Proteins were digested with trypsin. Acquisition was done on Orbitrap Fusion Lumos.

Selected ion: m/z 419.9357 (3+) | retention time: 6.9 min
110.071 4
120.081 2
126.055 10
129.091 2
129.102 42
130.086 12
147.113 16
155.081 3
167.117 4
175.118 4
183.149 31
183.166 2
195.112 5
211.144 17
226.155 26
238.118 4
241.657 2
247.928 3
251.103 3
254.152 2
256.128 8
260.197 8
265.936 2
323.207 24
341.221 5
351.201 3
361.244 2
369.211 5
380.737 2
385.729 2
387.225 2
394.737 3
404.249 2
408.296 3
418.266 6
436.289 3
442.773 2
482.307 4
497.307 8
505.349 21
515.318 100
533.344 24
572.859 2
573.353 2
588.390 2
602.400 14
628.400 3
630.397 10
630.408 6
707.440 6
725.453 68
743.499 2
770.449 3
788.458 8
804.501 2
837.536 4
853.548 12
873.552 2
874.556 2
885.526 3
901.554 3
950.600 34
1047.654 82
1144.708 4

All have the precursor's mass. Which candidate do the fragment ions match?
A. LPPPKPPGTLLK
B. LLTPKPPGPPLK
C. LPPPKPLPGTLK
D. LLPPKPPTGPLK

Option C.

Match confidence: very high
Assignments:
147.11,y1
260.20,y2
361.24,y3
418.27,y4
515.32,y5
628.40,y6
725.45,y7
853.55,y8
950.60,y9
1047.65,y10
1144.71,y11
572.86,y11 2+
211.14,b2
533.34,b5
630.40,b6
129.10,y1-H2O
130.09,y1-NH3
497.31,y5-H2O
707.44,y7-H2O
183.15,a2
505.35,a5
602.40,a6
155.08,int. PG
167.12,int. PP-CO
195.11,int. PP
226.16,int. PK
238.12,int. PGT-H2O
256.13,int. PGT
323.21,int. PPK
369.21,int. LPGT
436.29,int. PKPL